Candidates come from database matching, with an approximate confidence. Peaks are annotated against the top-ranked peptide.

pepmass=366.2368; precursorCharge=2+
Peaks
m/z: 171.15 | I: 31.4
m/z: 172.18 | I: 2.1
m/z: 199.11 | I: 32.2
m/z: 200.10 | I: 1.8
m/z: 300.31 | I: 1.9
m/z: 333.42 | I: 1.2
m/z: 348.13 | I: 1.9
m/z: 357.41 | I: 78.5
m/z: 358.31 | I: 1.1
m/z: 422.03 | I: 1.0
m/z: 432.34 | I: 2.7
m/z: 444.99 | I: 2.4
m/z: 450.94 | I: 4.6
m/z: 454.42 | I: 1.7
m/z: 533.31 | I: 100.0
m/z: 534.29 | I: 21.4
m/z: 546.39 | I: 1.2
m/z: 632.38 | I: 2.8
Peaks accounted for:
432.34,y4
533.31,y5
632.38,y6
199.11,b2
171.15,a2
357.41,p-H2O++
534.29,y5 isotope
Interpretation: VVTVSVK
Estimated confidence: confident, 98%
Modified residues: none; Monoisotopic mass: 730.4589 Da; Mass error: +0.2 ppm; Bond coverage: 3 of 6; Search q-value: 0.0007; Measured neutral mass: 730.459 Da; Residues whose order the peaks leave open: V4-K7

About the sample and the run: Species in the dataset: Bathymodiolus thermophilus and Bathymodiolus azoricus. Sample conditions: material: gill tissue. The protein sample was treated with trypsin for digestion. Low-resolution MS/MS; allow 0.5 m/z on fragment masses.